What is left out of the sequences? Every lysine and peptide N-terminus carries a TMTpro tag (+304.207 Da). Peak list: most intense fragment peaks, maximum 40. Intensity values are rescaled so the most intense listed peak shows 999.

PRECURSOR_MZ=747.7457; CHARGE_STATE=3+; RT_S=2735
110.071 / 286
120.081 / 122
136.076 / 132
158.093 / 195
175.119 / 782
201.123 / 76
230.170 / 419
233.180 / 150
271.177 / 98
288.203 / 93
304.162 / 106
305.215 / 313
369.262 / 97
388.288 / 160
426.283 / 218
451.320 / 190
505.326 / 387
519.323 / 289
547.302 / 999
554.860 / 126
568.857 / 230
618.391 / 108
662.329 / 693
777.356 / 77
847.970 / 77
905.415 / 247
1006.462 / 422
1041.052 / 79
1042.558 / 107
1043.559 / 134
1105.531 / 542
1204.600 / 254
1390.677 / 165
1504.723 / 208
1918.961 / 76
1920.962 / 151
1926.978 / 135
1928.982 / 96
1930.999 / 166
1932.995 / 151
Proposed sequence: KNWVVTGADDMQIR
Certainty: 99%
Chemical formula: C86[13C]14H163N23[15N]4O28S | Mass error: -3.6 ppm | Bond coverage: 11 of 13 | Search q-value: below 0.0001 | Taxon: Homo sapiens | Measured neutral mass: 2240.215 Da | Residues the ladder does not order: G7-A8, M11-Q12
Peaks accounted for:
y4: 547.302
y1: 175.119
y5: 662.329
y10: 1105.531
y9: 1006.462
tag ion: 305.215
b3^2+: 519.323
y11: 1204.600
y8: 905.415
b4^2+: 568.857
b2^2+: 426.283
y13: 1504.723
y1-NH3: 158.093
y12: 1390.677
b5^2+: 618.391
y2-NH3: 271.177
b1^2+: 369.262
y2: 288.203
y6: 777.356
b10^2+: 847.970
int(VT): 201.123

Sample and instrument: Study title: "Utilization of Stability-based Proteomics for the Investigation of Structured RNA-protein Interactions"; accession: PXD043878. Derived from Homo sapiens. Sample conditions: strain: LNCaP; material: nuclear lysate. Protease: trypsin. Recorded with HCD fragmentation (instrument: Orbitrap Exploris 480).